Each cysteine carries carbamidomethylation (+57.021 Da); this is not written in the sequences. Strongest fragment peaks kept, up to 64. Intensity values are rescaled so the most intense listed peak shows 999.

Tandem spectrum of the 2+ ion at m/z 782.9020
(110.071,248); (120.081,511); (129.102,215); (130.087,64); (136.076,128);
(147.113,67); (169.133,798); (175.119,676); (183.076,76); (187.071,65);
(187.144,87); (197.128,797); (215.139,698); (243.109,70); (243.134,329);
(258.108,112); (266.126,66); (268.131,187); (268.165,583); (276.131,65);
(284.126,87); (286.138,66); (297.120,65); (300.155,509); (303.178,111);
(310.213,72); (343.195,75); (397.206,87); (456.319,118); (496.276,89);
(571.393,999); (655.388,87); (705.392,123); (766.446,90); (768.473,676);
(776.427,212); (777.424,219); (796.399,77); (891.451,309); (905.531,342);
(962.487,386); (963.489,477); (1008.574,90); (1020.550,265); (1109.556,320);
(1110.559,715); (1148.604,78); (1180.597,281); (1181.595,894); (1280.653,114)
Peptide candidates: {"TSPVAFADASAALSTR": "confident, 99%"}
Chemical formula: C67H109N19O24; Monoisotopic mass: 1563.7893 Da; Intensity explained: 28%; Backbone bonds with an ion: 8 of 15; Observed mass: 1563.789 Da; Stretches of unproven order: T1-P3, S10-T15
Peak annotations:
120.08 → F immonium
175.12 → y1
258.11 → internal ADA
268.13 → b3-H2O
268.17 → internal PVA
286.14 → b3
343.20 → internal SAAL
705.39 → y7
776.43 → y8
891.45 → y9
962.49 → y10
1109.56 → y11
1180.60 → y12

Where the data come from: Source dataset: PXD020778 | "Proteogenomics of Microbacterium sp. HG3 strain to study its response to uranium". The sample material stems from Microbacterium sp. Sample details: strain: HG3. The proteins were cleaved with trypsin. Instrument for these spectra: Q Exactive HF.